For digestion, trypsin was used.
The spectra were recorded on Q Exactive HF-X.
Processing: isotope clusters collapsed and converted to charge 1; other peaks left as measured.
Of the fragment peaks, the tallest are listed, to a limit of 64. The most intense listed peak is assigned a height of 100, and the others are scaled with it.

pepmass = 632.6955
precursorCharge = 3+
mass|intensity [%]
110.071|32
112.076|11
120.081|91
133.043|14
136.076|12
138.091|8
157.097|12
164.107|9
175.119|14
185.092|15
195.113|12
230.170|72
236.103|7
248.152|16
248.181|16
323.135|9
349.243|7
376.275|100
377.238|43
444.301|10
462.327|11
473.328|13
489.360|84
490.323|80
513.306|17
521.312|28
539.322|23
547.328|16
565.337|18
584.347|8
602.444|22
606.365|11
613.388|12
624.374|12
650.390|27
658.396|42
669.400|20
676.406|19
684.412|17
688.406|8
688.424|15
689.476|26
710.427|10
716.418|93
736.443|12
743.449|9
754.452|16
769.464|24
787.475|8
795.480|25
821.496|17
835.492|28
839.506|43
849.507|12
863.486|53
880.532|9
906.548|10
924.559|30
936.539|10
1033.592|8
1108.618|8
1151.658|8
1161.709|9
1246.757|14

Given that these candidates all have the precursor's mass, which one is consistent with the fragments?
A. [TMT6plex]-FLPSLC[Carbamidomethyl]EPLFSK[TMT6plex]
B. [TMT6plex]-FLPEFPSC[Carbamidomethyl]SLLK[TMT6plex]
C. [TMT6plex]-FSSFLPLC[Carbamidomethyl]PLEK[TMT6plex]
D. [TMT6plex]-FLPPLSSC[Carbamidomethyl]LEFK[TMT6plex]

B, namely [TMT6plex]-FLPEFPSC[Carbamidomethyl]SLLK[TMT6plex].

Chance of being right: 0.99
Labelled peaks:
  120.081 imm(F)
  133.043 imm(C(cam))
  157.097 int. PS-CO
  185.092 int. PS
  230.170 tag ion
  349.243 a1
  376.275 y1
  377.238 b1
  462.327 a2
  489.360 y2
  490.323 b2
  602.444 y3
  688.424 a4
  689.476 y4
  716.418 b4
  835.492 a5
  849.507 y5
  863.486 b5
  936.539 y6
  1033.592 y7